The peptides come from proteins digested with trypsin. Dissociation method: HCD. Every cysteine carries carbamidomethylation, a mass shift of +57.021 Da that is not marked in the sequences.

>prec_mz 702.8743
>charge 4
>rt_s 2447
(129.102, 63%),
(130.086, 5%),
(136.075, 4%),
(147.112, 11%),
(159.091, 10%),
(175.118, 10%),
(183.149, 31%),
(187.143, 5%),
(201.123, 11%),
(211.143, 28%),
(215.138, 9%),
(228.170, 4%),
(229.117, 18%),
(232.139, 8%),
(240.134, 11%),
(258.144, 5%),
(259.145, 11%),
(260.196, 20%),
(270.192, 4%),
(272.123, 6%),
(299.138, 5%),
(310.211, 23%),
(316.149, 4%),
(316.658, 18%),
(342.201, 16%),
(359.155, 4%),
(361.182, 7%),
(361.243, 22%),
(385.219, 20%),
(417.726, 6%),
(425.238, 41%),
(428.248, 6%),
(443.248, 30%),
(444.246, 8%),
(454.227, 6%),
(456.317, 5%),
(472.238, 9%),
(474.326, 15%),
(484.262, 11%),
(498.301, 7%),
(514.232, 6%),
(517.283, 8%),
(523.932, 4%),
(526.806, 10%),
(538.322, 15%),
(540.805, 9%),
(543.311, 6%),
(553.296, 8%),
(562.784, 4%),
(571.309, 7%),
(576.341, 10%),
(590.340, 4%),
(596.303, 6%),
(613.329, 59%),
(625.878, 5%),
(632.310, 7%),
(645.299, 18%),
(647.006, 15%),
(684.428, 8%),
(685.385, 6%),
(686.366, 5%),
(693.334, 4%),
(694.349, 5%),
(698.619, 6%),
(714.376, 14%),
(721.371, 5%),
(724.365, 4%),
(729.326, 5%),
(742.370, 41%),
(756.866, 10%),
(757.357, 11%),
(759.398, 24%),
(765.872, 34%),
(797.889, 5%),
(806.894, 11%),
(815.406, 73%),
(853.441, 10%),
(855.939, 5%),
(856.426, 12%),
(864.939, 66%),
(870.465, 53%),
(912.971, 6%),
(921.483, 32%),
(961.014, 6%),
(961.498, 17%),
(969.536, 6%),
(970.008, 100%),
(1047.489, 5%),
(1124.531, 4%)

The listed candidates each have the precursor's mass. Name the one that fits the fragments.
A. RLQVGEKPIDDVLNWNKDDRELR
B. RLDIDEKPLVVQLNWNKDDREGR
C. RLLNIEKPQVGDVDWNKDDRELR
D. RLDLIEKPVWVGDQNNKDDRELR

Answer: B

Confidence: almost certain
Assigned peaks: 970.008 y(16)^2, 815.406 y(13)^2, 864.939 y(14)^2, 613.329 b(5), 870.465 b(7), 742.370 b(6), 765.872 y(12)^2, 921.483 y(15)^2, 183.149 internal PL-28, 211.143 internal PL, 310.211 internal PLV, 385.219 b(3), 316.658 y(5)^2, 229.117 internal LD, 645.299 y(10)^2, 961.498 y(16)-17^2, 342.201 internal LDI, 647.006 y(16)^3, 714.376 a(6), 856.426 y(14)-17^2, 240.134 internal EK-18, 806.894 y(13)-17^2, 484.262 b(8)^2, 201.123 internal LD-28, 259.145 y(4)^2, 757.357 y(12)-17^2, 175.118 y(1), 159.091 immonium W, 853.441 b(7)-17, 756.866 y(12)-18^2, 540.805 b(9)^2, 517.283 y(4), 232.139 y(2), 361.182 y(3), 632.310 y(5), 498.301 b(4), 912.971 y(15)-17^2, 596.303 b(5)-17, 698.619 p-17^4, 258.144 internal EK, 729.326 y(6)-18, 855.939 y(14)-18^2, 270.192 b(2), 590.340 b(10)^2, 724.365 b(6)-18, 693.334 y(11)-17^2, 359.155 internal KDD